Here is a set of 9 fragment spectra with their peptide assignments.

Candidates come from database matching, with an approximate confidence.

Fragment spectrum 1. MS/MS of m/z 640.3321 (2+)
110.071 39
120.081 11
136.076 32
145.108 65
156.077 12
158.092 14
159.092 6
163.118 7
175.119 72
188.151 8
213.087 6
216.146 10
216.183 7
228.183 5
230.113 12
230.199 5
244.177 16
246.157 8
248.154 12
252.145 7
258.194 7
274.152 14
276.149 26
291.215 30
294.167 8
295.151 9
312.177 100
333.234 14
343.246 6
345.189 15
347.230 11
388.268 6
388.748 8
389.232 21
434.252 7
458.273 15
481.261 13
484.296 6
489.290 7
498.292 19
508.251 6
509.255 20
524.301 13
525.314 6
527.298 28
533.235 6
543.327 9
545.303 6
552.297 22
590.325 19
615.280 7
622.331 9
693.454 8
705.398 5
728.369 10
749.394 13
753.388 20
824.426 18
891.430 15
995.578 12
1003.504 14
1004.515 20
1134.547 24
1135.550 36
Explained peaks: imm. H 110.071, imm. Y 136.076, whole tag 145.108, y1-NH3 158.092, y1 175.119, a1 248.154, b1 276.149, y2-H2O 294.167, y2-NH3 295.151, y2 312.177, b2 389.232, a3 524.301, b3 552.297, y5 615.280, y6 728.369, y7 891.430, y8 1004.515
Putative peptide: (itraq4)-MLYLTSDHR
P(correct): 99%

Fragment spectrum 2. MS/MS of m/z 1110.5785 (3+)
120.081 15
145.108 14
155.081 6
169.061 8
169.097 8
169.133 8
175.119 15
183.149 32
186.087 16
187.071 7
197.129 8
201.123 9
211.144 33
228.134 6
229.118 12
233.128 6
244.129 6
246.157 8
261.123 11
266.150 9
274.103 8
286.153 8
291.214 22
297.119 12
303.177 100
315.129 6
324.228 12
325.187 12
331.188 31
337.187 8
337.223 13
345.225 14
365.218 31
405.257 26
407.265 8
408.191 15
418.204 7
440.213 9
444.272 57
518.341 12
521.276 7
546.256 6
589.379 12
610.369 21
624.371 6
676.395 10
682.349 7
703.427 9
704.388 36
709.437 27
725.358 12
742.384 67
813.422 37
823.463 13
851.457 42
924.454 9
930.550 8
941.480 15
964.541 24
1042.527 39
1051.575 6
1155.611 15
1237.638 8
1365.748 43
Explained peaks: imm. F 120.081, whole tag 145.108, int GE-H2O 169.061, int AP 169.097, int PV-CO 169.133, y1 175.119, int LP-CO 183.149, int GQ 186.087, int GE 187.071, int PV 197.129, int LS 201.123, int LP 211.144, int VQ 228.134, int VE 229.118, int PY-CO 233.128, int SGV 244.129, int PY 261.123, int SGE 274.103, y2-NH3 286.153, int EGQ-H2O 297.119, y2 303.177, int EGQ 315.129, int PLL 324.228, int PVQ 325.187, b1 331.188, int PYF 408.191, y3 418.204, int PVQD 440.213, b2 444.272, int LPYF 521.276, int PLLTQA 624.371, a4 676.395, b4 704.388, y6-NH3 725.358, y6 742.384, y7 813.422, a5 823.463, b5 851.457, y8-NH3 924.454, y8 941.480, b6 964.541, y9 1042.527, b7 1051.575, y10 1155.611, b9 1237.638, y12 1365.748
Putative peptide: (itraq4)-WLPYFLSGESGVVEGQAPLLTQAPVQDQR
P(correct): 99%

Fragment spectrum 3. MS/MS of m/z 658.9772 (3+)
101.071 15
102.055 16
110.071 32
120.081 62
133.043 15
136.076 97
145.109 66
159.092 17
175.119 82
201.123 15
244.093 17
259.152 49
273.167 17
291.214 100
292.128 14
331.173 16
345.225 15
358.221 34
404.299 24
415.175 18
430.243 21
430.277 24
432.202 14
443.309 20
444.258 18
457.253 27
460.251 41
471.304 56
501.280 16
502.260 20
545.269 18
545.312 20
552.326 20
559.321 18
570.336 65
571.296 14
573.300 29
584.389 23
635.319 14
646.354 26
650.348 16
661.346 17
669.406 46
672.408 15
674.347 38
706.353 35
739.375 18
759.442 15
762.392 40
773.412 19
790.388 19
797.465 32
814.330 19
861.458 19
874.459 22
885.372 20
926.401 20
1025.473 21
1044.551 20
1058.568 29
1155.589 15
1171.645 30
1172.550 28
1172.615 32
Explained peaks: imm. E 102.055, imm. F 120.081, imm. C(cam) 133.043, whole tag 145.109, y1 175.119, y6++ 331.173, y3 345.225, b3 502.260, y6 661.346, b5 706.353, y7 762.392, y8 861.458
Putative peptide: (itraq4)-EVEFGM(ox)C(cam)TVTC(cam)GVGIR
P(correct): 90%

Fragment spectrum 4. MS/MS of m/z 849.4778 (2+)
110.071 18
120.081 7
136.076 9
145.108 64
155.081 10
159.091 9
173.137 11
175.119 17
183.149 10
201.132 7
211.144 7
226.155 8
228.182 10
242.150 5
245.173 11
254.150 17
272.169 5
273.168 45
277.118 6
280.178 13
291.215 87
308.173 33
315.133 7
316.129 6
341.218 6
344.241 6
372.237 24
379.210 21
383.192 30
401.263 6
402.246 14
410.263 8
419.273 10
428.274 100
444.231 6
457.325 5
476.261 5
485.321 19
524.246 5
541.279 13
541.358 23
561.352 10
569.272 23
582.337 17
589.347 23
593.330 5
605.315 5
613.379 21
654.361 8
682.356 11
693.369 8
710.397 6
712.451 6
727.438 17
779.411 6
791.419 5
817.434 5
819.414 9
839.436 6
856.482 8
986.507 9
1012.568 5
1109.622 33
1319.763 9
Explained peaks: imm. H 110.071, imm. Y 136.076, whole tag 145.108, int PG 155.081, imm. W 159.091, int PL-CO 183.149, int PL 211.144, int PGV 254.150, a1 280.178, y1 291.215, b1 308.173, int EW 316.129, b2 379.210, int PGVE 383.192, y2-H2O 410.263, y2 428.274, b3 476.261, y3 541.358, a4 561.352, int PGVEW 569.272, b4 589.347, int PLPGVE 593.330, int PGVEWI 682.356, y4 727.438, y5 856.482, y7 1012.568, y8 1109.622, y10 1319.763
Putative peptide: (itraq4)-YAPLPGVEWIHK(itraq4)
P(correct): 90%
Likely interfering peptide: (itraq4)-QVLQVFEQYQK(itraq4) (2+, m/z 849.48): b2 372.237, y2 419.273, b3 485.321, y3 582.337, b4 613.379, y4 710.397, b5 712.451, y5 839.436, y6 986.507

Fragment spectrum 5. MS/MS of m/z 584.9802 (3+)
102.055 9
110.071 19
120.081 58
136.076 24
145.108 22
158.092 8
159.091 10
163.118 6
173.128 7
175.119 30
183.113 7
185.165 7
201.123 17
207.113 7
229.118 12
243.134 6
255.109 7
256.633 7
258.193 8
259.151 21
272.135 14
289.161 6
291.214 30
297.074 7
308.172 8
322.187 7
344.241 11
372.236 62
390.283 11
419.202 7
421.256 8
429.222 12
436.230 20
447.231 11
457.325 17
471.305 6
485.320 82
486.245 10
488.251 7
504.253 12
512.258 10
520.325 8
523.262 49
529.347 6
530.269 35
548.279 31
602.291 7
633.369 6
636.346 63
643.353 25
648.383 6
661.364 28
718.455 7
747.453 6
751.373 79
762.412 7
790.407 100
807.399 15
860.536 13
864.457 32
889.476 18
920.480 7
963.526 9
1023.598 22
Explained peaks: imm. E 102.055, imm. F 120.081, whole tag 145.108, y1-NH3 158.092, int LS-CO 173.128, y1 175.119, int LS-H2O 183.113, int LS 201.123, int EV 229.118, int LE 243.134, y2-NH3 272.135, y2 289.161, y3-NH3 419.202, b3-H2O 429.222, y3 436.230, b3 447.231, y4 523.262, b4-H2O 530.269, b4 548.279, a5 633.369, y5 636.346, b5-H2O 643.353, b5 661.364, y6 751.373, a6 762.412, b6 790.407, y7 864.457, b7 889.476, y8 963.526
Putative peptide: (itraq4)-SNTTLEVLDLSFNR
P(correct): 99%

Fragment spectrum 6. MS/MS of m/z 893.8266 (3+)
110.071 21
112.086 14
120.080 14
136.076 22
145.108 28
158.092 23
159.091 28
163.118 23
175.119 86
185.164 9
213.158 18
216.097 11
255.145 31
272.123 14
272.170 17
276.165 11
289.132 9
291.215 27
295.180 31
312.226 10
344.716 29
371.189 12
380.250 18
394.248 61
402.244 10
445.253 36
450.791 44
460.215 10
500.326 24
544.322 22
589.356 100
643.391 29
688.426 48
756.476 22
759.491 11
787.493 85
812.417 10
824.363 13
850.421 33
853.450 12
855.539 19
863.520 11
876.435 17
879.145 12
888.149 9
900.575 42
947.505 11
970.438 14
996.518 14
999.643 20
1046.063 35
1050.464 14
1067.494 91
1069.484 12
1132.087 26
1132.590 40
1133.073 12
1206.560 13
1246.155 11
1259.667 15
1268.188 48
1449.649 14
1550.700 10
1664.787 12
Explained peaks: imm. R-NH3 112.086, imm. F 120.080, whole tag 145.108, y1-NH3 158.092, imm. W 159.091, y1 175.119, int VI-CO 185.164, int VI 213.158, int TN 216.097, int GDV 272.123, y2-NH3 289.132, b3++ 295.180, int VVI 312.226, b4++ 344.716, b5++ 394.248, b6++ 450.791, b7++ 500.326, b3 589.356, b4 688.426, b5 787.493, precursor-NH3+++ 888.149, b6 900.575, y9 970.438, b7 999.643, y19++ 1046.063, y10-NH3 1050.464, y10 1067.494, y21++ 1132.087, y21++ M+1 1132.590, y11-NH3 1206.560
Putative peptide: (itraq4)-K(itraq4)GDVVIVLTGWRPGSGFTNTMR
P(correct): 90%

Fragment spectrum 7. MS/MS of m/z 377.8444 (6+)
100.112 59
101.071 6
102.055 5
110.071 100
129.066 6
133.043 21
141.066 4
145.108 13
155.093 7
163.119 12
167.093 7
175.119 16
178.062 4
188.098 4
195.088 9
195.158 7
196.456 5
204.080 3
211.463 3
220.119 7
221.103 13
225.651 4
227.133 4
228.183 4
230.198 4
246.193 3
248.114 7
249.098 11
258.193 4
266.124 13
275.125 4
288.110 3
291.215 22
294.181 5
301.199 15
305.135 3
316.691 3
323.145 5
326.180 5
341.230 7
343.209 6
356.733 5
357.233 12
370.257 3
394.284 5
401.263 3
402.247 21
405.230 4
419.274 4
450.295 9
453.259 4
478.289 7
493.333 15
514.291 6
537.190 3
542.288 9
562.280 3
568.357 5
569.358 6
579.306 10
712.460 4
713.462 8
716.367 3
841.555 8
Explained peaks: imm. Q 101.071, imm. E 102.055, imm. H 110.071, imm. C(cam) 133.043, whole tag 145.108, a1 230.198, b1 258.193, int AGH 266.124, y1 291.215, int HQG 323.145, b2-CH4SO 341.230, y2-H2O 401.263, y2-NH3 402.247, b2 405.230, y2 419.274, b3-CH4SO 478.289, a3 514.291, b3 542.288, y3-NH3 562.280, y3 579.306, y4 716.367
Putative peptide: (itraq4)-LM(ox)HHQGEC(cam)AGHQHC(cam)QK(itraq4)
P(correct): 90%

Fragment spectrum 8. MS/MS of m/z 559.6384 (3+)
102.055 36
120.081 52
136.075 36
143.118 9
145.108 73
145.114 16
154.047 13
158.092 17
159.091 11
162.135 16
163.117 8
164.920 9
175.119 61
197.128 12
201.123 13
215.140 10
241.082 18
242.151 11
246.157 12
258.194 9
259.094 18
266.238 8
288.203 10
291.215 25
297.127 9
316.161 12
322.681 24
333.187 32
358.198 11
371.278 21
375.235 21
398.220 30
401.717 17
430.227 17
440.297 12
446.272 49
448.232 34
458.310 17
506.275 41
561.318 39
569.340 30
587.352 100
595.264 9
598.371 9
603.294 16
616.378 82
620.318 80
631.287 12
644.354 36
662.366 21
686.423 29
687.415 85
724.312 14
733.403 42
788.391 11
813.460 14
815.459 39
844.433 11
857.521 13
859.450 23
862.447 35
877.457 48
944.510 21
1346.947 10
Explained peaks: imm. E 102.055, whole tag 145.108, y1-NH3 158.092, y1 175.119, b1 258.194, y2 288.203, y6-H2O++ 358.198, b2 371.278, y3 375.235, b3-H2O 440.297, b3 458.310, y4 506.275, b4-H2O 569.340, b4 587.352, y5-NH3 603.294, y5 620.318, b5 686.423, y6 733.403, b6 815.459, y7-H2O 844.433, y7 862.447, b7 944.510
Putative peptide: (itraq4)-LLSEVEELNMSLR
P(correct): 99%

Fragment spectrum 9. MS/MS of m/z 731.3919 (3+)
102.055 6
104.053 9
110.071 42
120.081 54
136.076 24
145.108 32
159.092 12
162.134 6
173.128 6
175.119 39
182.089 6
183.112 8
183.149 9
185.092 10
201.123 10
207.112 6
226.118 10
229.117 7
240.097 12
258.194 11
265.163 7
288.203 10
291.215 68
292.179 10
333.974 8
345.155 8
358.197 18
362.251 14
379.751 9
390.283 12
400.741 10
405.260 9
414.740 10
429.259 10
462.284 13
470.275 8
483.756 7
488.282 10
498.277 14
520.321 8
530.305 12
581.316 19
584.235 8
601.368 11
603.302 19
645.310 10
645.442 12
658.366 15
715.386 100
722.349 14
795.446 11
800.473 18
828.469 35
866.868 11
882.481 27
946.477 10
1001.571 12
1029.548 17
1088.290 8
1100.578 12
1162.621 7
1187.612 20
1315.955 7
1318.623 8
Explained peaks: imm. M 104.053, imm. H 110.071, imm. F 120.081, whole tag 145.108, y1 175.119, b1 258.194, b3 429.259, y4 498.277, b4 530.305, y5-CH4SO 581.316, y5 645.310, b5 658.366, b6 715.386, y7-CH4SO 795.446, a7 800.473, b7 828.469, y8-CH4SO 882.481, y8 946.477, y9-CH4SO 1029.548, y10-CH4SO 1100.578, y11-CH4SO 1187.612
Putative peptide: (itraq4)-LGNTQGIISAFSTIM(ox)SVHR
P(correct): 99%

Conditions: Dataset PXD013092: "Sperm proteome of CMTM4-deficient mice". The sample was taken from Mus musculus. Proteolysis was carried out with trypsin. Data were collected on Q Exactive.